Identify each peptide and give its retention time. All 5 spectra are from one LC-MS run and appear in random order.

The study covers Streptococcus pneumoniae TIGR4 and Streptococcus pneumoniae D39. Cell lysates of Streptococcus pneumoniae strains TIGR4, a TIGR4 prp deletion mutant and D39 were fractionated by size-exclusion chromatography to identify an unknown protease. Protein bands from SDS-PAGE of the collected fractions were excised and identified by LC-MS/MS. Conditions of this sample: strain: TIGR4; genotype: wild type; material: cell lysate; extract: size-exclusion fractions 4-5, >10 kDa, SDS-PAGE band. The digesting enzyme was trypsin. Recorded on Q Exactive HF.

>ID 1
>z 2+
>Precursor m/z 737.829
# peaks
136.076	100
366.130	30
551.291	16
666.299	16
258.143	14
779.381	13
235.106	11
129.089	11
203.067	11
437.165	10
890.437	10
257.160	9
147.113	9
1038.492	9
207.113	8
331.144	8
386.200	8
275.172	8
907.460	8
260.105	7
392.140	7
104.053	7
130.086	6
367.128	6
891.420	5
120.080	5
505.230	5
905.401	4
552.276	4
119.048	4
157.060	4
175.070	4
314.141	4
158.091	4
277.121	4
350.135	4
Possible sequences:
- SDYAMQIDFEQK, probability 0.99
Assigned peaks: 104.053 immonium M, 120.080 immonium F, 130.086 y1-NH3, 136.076 immonium Y, 147.113 y1, 175.070 a2, 203.067 b2, 207.113 int(YA-CO), 235.106 int(YA), 257.160 y2-H2O, 258.143 y2-NH3, 260.105 int(MQ), 275.172 y2, 277.121 int(FE), 331.144 int(AMQ), 350.135 int(DYA), 366.130 b3, 386.200 y3-H2O, 437.165 b4, 505.230 int(IDFE), 551.291 y4, 666.299 y5, 779.381 y6, 890.437 y7-NH3, 907.460 y7, 1038.492 y8
Elution time: 65.2 minutes

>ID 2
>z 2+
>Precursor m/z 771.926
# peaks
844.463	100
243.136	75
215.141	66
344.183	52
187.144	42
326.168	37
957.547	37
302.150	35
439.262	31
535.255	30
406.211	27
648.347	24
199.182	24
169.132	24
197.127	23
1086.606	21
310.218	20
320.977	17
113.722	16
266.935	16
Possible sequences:
- IETLELPVIEC[Carbamidomethyl]VK, probability 0.99
Assigned peaks: 215.141 a2, 243.136 b2, 326.168 b3-H2O, 344.183 b3, 406.211 y3, 439.262 b4-H2O, 535.255 y4, 648.347 y5, 844.463 y7, 957.547 y8, 1086.606 y9
Elution time: 79.7 minutes

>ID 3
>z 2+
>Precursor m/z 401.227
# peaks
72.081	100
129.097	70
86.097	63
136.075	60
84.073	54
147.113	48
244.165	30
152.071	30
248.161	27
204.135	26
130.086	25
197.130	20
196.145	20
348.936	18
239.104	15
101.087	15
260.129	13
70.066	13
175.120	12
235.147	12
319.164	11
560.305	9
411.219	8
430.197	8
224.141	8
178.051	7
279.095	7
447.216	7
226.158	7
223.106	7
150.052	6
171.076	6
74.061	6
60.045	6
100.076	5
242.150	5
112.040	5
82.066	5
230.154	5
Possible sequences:
- QILQDGK, probability 0.98
Assigned peaks: 86.097 immonium L/I, 130.086 y1-NH3, 147.113 y1, 204.135 y2, 224.141 b2-H2O, 242.150 b2, 319.164 y3, 430.197 y4-NH3, 447.216 y4, 560.305 y5
Elution time: 16.8 minutes

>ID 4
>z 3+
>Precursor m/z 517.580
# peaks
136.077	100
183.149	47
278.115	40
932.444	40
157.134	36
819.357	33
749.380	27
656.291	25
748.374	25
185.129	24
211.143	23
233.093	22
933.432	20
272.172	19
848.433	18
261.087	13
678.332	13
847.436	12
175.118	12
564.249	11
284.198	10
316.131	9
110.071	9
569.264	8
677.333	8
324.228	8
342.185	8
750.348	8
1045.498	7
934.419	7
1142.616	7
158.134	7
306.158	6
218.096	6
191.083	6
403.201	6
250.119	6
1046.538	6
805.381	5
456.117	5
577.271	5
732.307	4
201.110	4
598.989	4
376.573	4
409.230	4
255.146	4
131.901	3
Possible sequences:
- YNMPILYSC[Carbamidomethyl]HPR, probability 0.99
Assigned peaks: 110.071 immonium H, 136.077 immonium Y, 175.118 y1, 183.149 int(PI-CO), 211.143 int(PI), 250.119 a2, 255.146 y2-NH3, 261.087 b2-NH3, 272.172 y2, 278.115 b2, 324.228 int(PIL), 342.185 int(MPI), 409.230 y3, 569.264 y4, 656.291 y5, 819.357 y6, 932.444 y7
Likely also present: ALVALEEMR, charge 2, m/z 516.28; its peaks: 185.129 b2, 284.198 b3, 306.158 y2, 564.249 y4, 677.333 y5, 847.436 y7
Elution time: 65.3 minutes

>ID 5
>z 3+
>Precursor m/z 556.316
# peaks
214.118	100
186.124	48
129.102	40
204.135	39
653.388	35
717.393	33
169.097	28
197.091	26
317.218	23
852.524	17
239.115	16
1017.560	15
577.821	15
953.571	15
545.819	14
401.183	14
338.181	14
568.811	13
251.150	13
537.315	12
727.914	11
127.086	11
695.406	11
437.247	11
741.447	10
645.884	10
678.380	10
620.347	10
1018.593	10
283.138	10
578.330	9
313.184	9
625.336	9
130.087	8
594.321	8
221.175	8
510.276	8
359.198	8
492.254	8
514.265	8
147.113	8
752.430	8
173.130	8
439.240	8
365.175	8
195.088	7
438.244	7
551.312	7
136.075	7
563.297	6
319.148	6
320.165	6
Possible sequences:
- VNVSLHTAKPGM[Oxidation]VIGK, probability 0.99
Assigned peaks: 129.102 y1-H2O, 130.087 y1-NH3, 147.113 y1, 186.124 a2, 197.091 b2-NH3, 204.135 y2, 214.118 b2, 239.115 int(HT), 251.150 int(LH), 313.184 b3, 317.218 y3, 338.181 int(SLH), 359.198 y7++, 401.183 int(PGM[Oxidation]V), 437.247 int(VSLH), 438.244 int(HTAK), 514.265 int(PGM[Oxidation]VI), 545.819 y11-CH4SO++, 568.811 y11-H2O++, 577.821 y11++, 620.347 y6, 717.393 y7, 852.524 y9-CH4SO, 953.571 y10-CH4SO, 1017.560 y10
Elution time: 53.1 minutes